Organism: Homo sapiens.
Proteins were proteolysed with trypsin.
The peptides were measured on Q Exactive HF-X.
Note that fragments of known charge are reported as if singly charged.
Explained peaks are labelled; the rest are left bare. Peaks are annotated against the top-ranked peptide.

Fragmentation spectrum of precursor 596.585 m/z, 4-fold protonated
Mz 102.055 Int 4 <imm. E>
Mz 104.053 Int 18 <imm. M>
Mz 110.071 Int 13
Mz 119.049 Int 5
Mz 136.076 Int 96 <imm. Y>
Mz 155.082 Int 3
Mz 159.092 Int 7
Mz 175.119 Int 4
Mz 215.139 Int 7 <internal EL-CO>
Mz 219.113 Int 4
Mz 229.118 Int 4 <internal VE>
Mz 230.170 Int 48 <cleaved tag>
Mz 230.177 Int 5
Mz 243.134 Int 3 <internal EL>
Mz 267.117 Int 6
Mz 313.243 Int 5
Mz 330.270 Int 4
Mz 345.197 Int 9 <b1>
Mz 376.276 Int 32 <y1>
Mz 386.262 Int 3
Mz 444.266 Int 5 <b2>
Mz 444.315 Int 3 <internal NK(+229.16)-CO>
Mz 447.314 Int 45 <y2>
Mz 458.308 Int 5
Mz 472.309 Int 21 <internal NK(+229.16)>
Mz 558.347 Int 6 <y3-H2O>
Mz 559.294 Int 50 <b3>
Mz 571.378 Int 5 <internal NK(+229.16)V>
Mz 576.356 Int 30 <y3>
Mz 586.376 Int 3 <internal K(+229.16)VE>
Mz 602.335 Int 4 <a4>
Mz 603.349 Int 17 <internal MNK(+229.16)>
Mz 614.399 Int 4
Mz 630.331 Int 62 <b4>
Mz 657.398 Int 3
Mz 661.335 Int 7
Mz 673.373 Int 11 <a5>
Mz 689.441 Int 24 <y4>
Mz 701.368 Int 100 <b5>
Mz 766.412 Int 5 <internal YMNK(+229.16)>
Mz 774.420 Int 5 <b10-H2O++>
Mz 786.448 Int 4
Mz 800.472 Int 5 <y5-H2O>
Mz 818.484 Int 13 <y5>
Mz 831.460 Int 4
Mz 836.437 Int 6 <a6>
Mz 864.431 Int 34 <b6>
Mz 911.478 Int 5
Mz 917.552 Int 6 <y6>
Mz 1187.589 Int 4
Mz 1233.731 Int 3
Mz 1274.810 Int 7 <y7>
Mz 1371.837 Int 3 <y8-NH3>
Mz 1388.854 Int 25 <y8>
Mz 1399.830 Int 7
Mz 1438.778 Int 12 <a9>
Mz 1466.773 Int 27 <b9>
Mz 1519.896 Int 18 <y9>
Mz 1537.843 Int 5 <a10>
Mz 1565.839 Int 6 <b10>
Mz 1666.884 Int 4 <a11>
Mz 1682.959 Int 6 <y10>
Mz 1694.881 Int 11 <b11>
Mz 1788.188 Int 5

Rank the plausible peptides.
{"(+229.16)-DVDAAYMNK(+229.16)VELEAK(+229.16)": "99%"}